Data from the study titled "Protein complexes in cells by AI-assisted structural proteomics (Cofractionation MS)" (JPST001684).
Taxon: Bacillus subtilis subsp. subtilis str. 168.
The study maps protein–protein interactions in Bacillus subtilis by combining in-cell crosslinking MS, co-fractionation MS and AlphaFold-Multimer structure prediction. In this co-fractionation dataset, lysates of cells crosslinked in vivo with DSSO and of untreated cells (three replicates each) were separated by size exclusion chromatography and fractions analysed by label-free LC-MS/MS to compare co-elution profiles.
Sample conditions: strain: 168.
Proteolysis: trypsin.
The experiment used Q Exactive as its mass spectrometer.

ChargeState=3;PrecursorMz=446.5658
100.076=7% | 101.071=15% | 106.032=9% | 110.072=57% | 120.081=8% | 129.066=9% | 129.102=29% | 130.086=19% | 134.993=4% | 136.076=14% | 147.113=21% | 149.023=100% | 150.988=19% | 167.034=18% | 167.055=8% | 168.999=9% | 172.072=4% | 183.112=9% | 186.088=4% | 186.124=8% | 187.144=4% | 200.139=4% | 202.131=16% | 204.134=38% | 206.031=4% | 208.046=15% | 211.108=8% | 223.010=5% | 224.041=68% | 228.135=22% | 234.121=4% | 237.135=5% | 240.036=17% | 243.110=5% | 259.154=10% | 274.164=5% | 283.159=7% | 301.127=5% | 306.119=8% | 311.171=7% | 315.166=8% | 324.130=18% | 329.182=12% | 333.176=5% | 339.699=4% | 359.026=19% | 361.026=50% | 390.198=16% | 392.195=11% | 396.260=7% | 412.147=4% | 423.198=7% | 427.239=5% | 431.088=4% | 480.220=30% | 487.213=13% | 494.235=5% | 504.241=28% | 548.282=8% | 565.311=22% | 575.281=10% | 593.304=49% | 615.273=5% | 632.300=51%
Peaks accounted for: 147.113: y1 +K | 204.134: y2 +G | 333.176: y3 +E | 390.198: y4 +G | 504.241: y5 +N | 575.281: y6 +A | 632.300: y7 +G | 324.130: b3 +GEH | 423.198: b4 +V | 480.220: b5 +G | 593.304: b6 +L | 129.102: y1-H2O | 130.086: y1-NH3 | 186.124: y2-H2O | 315.166: y3-H2O | 487.213: y5-NH3 | 615.273: y7-NH3 | 306.119: b3-H2O | 565.311: a6 | 243.110: internal-GAN | 110.072: immonium H
ID: GEHVGLIGANGEGK, probability 99%
Calculated monoisotopic mass: 1336.6735 Da | Intensity explained: 44% | Cleavages seen: 11 of 13 | From protein: Uncharacterized ABC transporter ATP-binding protein YfmM (yfmM, O34512) | Organism: Bacillus subtilis | Order not shown by the fragments: G1-H3